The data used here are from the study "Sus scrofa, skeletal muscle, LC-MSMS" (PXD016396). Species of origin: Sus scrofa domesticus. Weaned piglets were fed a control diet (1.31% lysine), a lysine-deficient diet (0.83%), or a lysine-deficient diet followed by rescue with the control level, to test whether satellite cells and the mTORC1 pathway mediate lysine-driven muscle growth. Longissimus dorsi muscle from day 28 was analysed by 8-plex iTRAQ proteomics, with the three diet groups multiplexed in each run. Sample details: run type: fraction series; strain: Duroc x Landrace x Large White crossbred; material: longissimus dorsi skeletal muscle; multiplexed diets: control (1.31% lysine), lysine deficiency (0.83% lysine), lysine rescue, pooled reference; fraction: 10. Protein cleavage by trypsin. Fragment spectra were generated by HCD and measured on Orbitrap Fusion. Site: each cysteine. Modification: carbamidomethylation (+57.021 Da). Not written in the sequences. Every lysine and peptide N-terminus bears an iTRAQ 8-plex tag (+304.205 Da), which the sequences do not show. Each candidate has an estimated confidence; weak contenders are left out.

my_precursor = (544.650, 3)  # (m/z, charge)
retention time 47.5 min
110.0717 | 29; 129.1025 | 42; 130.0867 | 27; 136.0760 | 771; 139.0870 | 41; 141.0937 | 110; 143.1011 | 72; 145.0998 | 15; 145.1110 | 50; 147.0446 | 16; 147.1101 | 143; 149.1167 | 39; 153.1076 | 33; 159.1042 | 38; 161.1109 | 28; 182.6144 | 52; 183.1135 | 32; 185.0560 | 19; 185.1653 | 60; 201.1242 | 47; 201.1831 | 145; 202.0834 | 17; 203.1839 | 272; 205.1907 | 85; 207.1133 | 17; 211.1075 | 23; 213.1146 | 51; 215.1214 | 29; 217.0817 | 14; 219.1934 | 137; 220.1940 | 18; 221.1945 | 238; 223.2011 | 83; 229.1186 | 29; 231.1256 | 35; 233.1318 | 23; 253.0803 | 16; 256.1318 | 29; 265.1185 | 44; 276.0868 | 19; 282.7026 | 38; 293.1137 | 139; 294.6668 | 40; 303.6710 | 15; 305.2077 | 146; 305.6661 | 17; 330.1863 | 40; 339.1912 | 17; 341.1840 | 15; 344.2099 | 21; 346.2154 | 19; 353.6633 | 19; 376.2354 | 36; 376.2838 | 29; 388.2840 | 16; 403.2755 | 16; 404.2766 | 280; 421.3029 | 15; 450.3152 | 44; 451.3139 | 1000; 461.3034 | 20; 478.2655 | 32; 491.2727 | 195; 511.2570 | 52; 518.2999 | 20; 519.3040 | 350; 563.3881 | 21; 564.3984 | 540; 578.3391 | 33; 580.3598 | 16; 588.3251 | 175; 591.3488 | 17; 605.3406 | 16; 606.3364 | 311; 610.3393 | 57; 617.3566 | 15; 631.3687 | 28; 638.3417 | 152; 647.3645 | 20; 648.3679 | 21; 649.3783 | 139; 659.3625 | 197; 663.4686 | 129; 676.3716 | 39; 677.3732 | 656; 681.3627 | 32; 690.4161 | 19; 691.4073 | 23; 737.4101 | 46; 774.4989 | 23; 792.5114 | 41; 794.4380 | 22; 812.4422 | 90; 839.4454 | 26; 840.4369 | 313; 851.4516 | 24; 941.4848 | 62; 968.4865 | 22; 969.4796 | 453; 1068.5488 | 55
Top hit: VDSAYEVIK
Posterior probability: 0.99
Modified residues: only the fixed ones; Elemental formula: C60[13C]14H122N16[15N]2O22; Theoretical neutral mass: 1630.9391 Da; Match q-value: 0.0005; Specificity: one end was not made by the enzyme; Residues the ladder does not order: none
Peak identities: y1+ 451.31 | y2+ 564.40 | y2++ 282.70 | y3+ 663.47 | y4+ 792.51 | b1+ 404.28 | b2+ 519.30 | b3+ 606.34 | b4+ 677.37 | b5+ 840.44 | b6+ 969.48 | b7+ 1068.55 | y4-H2O+ 774.50 | b3-H2O+ 588.33 | b4-H2O+ 659.36 | a1+ 376.28 | a3+ 578.34 | a4+ 649.38 | a5+ 812.44 | a6+ 941.48 | internal-EV-CO 201.12 | internal-EV-H2O 211.11 | internal-EV 229.12 | internal-YE-CO 265.12 | internal-YE 293.11 | Imm-Y 136.08